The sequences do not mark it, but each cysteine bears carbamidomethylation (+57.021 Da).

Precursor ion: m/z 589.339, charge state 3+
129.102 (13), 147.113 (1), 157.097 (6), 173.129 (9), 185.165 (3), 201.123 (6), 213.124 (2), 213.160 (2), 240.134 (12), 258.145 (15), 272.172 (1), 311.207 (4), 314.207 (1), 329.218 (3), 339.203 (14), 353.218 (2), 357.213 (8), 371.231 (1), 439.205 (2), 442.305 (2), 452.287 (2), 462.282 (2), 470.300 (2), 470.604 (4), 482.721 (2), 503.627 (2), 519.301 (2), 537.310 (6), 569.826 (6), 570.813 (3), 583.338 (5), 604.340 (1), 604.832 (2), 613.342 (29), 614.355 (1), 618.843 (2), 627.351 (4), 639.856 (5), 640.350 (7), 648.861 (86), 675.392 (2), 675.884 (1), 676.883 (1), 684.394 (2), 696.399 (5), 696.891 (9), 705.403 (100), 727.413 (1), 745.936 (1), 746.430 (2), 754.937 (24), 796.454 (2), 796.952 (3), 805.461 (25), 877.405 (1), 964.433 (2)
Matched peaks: 129.10 (a(2)) | 157.10 (b(2)) | 173.13 (internal-VT-CO) | 185.17 (internal-VI-CO) | 201.12 (internal-VT) | 213.16 (internal-VI) | 240.13 (b(3)-H2O) | 258.15 (b(3)) | 272.17 (y(2)) | 314.21 (internal-TVI) | 329.22 (a(4)) | 339.20 (b(4)-H2O) | 357.21 (b(4)) | 371.23 (internal-VIAS) | 442.31 (a(5)) | 452.29 (b(5)-H2O) | 462.28 (y(7)++) | 470.30 (b(5)) | 503.63 (y(13)+++) | 519.30 (y(8)++) | 537.31 (y(14)+++) | 569.83 (y(9)++) | 583.34 (p-H2O+++) | 604.34 (y(10)-H2O++) | 604.83 (y(10)-NH3++) | 613.34 (y(10)++) | 639.86 (y(11)-H2O++) | 640.35 (y(11)-NH3++) | 648.86 (y(11)++) | 696.40 (y(12)-H2O++) | 696.89 (y(12)-NH3++) | 705.40 (y(12)++) | 745.94 (y(13)-H2O++) | 746.43 (y(13)-NH3++) | 754.94 (y(13)++) | 796.45 (b(15)++) | 796.95 (y(14)-NH3++) | 805.46 (y(14)++)
Possible sequences:
* GVTVIASTNPELRRPR 99%
Mods: none
Elemental formula: C75H132N26O23
Matched intensity: 92%
Residues whose order the peaks leave open: G1-V2, P10-R14

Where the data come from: The method of fragmentation was HCD. The sample consists of synthetic peptides.